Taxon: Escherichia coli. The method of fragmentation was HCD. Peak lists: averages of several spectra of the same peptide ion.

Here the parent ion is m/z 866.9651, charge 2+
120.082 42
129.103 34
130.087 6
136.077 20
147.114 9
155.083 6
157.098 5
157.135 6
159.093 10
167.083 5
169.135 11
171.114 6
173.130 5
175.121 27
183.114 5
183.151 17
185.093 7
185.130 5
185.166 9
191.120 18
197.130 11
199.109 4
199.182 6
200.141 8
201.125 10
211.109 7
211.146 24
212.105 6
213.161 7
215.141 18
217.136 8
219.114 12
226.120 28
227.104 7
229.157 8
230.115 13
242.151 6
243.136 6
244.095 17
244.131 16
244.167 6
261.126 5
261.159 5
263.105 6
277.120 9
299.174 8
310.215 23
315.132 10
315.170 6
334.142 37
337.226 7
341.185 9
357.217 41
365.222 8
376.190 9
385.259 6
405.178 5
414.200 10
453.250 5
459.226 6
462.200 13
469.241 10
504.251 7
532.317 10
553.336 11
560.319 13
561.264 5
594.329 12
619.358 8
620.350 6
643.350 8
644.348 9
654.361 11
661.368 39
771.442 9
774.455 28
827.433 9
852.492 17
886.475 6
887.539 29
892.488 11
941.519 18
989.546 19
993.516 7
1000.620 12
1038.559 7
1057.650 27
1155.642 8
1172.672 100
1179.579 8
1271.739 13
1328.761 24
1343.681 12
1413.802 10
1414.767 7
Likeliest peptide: AFDAGVN(+0.98)GLLITGTNLR
Confidence in the match: 0.99
PTMs: deamidation on N7 | Chemical formula: C76H125N21O25 | Monoisotopic mass: 1731.9155 Da | Cleavages seen: 12 of 16 | Protein match: 3'-5' ssDNA/RNA exonuclease TatD (tatD, P27859) | Protein positions: 24-40
Fragment ions: 120.082 [F immonium]; 175.121 [y1]; 191.120 [a2]; 219.114 [b2]; 244.095 [int DAG]; 334.142 [b3]; 405.178 [b4]; 462.200 [b5]; 560.319 [y5]; 561.264 [b6]; 643.350 [y6-H2O]; 644.348 [y6-NH3]; 661.368 [y6]; 774.455 [y7]; 887.539 [y8]; 1000.620 [y9]; 1057.650 [y10]; 1172.672 [y11]; 1271.739 [y12]; 1328.761 [y13]